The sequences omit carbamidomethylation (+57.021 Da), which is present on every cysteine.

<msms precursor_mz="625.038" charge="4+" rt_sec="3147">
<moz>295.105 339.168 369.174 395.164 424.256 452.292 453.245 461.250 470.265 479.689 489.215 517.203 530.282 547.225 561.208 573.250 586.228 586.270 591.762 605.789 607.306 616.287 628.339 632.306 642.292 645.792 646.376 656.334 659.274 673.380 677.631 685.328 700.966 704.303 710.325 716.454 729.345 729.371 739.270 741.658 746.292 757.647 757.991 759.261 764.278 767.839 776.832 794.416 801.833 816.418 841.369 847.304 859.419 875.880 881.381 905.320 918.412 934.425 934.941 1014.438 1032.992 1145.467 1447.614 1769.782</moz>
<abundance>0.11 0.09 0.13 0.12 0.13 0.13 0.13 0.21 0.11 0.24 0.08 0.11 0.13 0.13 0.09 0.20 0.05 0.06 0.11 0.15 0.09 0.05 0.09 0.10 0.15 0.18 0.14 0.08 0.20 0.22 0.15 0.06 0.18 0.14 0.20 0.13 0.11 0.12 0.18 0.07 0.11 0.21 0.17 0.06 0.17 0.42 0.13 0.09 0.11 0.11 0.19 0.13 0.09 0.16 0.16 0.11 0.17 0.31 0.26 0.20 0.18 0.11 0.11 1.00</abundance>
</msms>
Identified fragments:
794.416,y7
645.792,y11^2
710.325,y12^2
767.839,y13^2
841.369,y14^2
934.425,y16^2
1014.438,y17^2
757.647,y20^3
470.265,b5
729.371,b7
875.880,y15-H2O^2
Best match: LLGDACVSFDEHCAQGIEPNHK
Confidence in the match: 90%
Alternatives: none found
Chemical formula: C105H161N31O36S2; Explained intensity: 22%; Bond coverage: 9 of 21; Protein's organism: Flavobacterium johnsoniae; Observed mass: 2496.123 Da

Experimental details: The sample is from Flavobacterium johnsoniae. Conditions of this sample: medium: CYE medium. Peptides were generated by digestion with trypsin. Spectra from timsTOF Pro.